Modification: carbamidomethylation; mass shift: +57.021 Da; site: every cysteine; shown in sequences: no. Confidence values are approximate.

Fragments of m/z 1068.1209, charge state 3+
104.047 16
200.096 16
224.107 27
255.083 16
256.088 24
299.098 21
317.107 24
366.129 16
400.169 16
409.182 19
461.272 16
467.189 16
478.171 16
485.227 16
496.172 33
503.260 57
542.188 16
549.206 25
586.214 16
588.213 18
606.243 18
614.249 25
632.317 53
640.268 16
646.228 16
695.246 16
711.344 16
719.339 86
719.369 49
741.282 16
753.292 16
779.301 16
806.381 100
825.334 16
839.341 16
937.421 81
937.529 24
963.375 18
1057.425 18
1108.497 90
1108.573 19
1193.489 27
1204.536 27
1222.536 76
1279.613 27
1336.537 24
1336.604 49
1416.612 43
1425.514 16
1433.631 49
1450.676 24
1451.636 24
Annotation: 503.26 [y4], 719.34 [y6 +SE], 806.38 [y7 +S], 937.42 [y8 +M], 1108.50 [y10 +GN], 1222.54 [y11 +N], 640.27 [y12++ +G], 1336.54 [y13 +G], 963.38 [y19++], 542.19 [b6-NH3]
Assignment: NASNDGSEGM[+15.9949]LGAGTGMDANGGNGNMSSEEQAR
Probability: 30%
Also possible: NASNDGSEGMLGAGTGM[+15.9949]DANGGNGNMSSEEQAR (prob. 30%); another sequence or form (prob. 40%)
Precursor neutral mass: 3201.341 Da

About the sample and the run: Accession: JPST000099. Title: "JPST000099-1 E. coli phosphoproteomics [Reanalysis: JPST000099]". organism=Escherichia coli. Recorded for this sample: extract: phosphopeptide enrichment. Enzyme: trypsin. Measured on TripleTOF 5600.